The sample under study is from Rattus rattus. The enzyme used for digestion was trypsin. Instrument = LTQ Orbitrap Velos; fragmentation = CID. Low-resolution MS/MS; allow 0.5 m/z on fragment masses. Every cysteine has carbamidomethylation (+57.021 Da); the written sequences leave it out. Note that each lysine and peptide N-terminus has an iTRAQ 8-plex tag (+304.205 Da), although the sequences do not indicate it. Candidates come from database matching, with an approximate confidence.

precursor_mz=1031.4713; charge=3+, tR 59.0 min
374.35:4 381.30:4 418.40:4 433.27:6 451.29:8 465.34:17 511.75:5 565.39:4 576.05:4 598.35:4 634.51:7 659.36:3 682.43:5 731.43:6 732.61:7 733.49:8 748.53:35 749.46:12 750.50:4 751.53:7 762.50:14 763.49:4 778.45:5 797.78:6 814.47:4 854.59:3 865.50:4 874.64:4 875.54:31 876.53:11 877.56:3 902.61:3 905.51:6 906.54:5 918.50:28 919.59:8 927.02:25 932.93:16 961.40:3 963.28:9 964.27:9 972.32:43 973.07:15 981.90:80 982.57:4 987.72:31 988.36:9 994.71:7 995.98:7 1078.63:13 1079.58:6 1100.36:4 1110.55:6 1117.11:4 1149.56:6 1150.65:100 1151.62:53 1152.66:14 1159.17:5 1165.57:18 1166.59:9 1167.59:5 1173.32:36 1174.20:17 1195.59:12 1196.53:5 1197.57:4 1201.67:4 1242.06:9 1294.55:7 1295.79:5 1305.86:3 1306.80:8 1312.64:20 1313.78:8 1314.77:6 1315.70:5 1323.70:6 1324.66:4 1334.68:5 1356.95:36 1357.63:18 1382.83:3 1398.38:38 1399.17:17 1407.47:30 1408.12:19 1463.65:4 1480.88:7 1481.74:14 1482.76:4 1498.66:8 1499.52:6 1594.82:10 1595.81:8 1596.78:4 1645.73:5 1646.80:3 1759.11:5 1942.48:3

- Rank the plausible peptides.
  CPEALFQPSFLGM(+15.99)ESCGIHETTFN, 0.99

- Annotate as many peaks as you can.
  1150.65 → b7
1151.62 → b7 13C
972.32 → y17^2
1398.38 → b22-H2O^2
1173.32 → b18^2
1356.95 → b21^2
748.53 → y6
875.54 → b5
1407.47 → b22^2
918.50 → y8
1165.57 → y10
465.34 → b1
1481.74 → b10
762.50 → b4
1078.63 → y9
749.46 → y6 13C
876.53 → b5 13C
1594.82 → b11
1166.59 → y10 13C
1242.06 → b19^2
1498.66 → y13
919.59 → y8 13C
1595.81 → b11 13C
1480.88 → b23^2
1294.55 → y11
1499.52 → y13 13C
1079.58 → y9 13C
731.43 → y6-NH3
1334.68 → b9
1482.76 → b10 13C
1201.67 → y21^2
763.49 → b4 13C
381.30 → y3

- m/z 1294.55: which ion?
  The identity of the m/z 1294.55 peak is y11: the last 11 residues (ESCGIHETTFN), charge 1+.

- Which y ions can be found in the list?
  y3, y6, y8, y9, y10, y11, y13, y17 and y21.